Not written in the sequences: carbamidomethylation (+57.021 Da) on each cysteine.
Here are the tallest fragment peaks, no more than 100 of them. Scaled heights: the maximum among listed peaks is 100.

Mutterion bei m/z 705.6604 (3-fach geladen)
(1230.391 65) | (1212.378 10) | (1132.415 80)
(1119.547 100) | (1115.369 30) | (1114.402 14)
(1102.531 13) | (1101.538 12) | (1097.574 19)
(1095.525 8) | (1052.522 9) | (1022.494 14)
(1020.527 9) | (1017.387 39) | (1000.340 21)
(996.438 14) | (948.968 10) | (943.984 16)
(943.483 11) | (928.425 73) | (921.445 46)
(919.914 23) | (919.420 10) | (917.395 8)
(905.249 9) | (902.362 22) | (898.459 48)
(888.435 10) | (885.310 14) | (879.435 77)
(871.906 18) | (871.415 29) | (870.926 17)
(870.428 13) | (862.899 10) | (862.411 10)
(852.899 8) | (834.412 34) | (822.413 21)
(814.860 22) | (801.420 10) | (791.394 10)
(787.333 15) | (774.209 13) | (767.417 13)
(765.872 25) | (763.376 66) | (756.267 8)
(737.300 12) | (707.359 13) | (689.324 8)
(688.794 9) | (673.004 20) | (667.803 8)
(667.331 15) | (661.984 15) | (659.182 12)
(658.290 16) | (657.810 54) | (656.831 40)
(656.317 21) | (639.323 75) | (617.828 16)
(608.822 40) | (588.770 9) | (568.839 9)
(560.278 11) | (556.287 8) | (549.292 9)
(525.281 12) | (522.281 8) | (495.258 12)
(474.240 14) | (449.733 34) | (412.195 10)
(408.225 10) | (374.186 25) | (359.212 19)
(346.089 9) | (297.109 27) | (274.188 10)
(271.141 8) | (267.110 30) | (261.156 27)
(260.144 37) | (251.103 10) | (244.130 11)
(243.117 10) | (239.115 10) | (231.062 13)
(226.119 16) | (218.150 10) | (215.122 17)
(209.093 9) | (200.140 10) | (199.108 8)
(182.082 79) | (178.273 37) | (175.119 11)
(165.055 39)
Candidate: MKNIGRDT(+79.97)PTSAGPNSFNK
Reliability: 0.99
Mass error: -1.1 ppm | Explained intensity: 40% | Bonds covered: 12 of 18 | Measured neutral mass: 2113.959 Da
Peak identities: 261.16: y2+ +NK, 408.23: y3+ +F, 495.26: y4+ +S, 763.38: y7+ +GPN, 834.41: y8+ +A, 921.45: y9+ +S, 1022.49: y10+ +T, 1119.55: y11+ +P, 560.28: y11++, 814.86: y15++, 928.43: y17++ +NI, 661.98: y18+++ +K, 260.14: b2+ +MK, 374.19: b3+ +N, 996.44: b8+, 689.32: y6-NH3+, 1101.54: y11-H2O+, 765.87: y15-H3PO4++, 822.41: y16-H3PO4++, 879.44: y17-H3PO4++, 919.91: y17-NH3++, 943.48: y18-H3PO4++, 243.12: b2-NH3+, 898.46: b8-H3PO4+, 449.73: b8-H3PO4++, 588.77: b10-H2O++, 667.80: b12-H2O++, 673.00: p-H3PO4+++, 199.11: internal PT, 226.12: internal AGP, 943.98: y18-H3PO4++ isotope, 1102.53: y11-H2O+ isotope

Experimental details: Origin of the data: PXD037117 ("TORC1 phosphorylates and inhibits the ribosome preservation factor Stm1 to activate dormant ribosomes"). The study's record names Saccharomyces cerevisiae and Homo sapiens. Cells lysed in guanidine HCl, reduced, alkylated with chloroacetamide, trypsin digested, C18 desalted, Fe(III)-IMAC phosphopeptide enrichment; EASY-nLC 1200 C18 nanoLC, Orbitrap Fusion Lumos DDA with HCD and Orbitrap MS2. Conditions of this sample: extract: phosphopeptides (Fe(III)-IMAC enrichment). Instrument used: Orbitrap Fusion Lumos.